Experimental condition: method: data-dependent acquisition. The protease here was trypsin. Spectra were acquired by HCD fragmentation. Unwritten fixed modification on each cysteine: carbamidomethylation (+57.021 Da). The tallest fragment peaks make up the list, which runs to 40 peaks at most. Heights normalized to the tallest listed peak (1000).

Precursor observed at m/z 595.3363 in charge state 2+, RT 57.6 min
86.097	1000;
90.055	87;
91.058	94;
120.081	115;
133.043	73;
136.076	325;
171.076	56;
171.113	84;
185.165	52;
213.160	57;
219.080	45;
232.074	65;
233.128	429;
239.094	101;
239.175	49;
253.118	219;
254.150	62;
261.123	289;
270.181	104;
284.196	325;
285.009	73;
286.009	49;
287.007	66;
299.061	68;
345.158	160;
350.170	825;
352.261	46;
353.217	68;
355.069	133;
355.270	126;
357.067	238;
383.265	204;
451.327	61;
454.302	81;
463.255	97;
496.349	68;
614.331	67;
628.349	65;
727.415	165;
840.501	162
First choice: LGLVIACLPYA
Conf.: 99%
Explained intensity: 76% | Order not fixed by the main ion series: L1-G2, A6-C7
Fragment annotation:
86.097	1000 (Imm-L/I);
90.055	87 (y1);
91.058	94 (none);
120.081	115 (none);
133.043	73 (Imm-C(cam));
136.076	325 (Imm-Y);
171.076	56 (none);
171.113	84 (b2);
185.165	52 (internal LV-CO);
213.160	57 (internal LV);
219.080	45 (none);
232.074	65 (internal AC);
233.128	429 (internal PY-CO);
239.094	101 (none);
239.175	49 (none);
253.118	219 (y2);
254.150	62 (none);
261.123	289 (internal PY);
270.181	104 (internal GLV);
284.196	325 (b3);
285.009	73 (none);
286.009	49 (none);
287.007	66 (none);
299.061	68 (none);
345.158	160 (internal IAC);
350.170	825 (y3);
352.261	46 (none);
353.217	68 (none);
355.069	133 (none);
355.270	126 (a4);
357.067	238 (none);
383.265	204 (b4);
451.327	61 (none);
454.302	81 (none);
463.255	97 (y4);
496.349	68 (b5);
614.331	67 (none);
628.349	65 (none);
727.415	165 (b7);
840.501	162 (b8)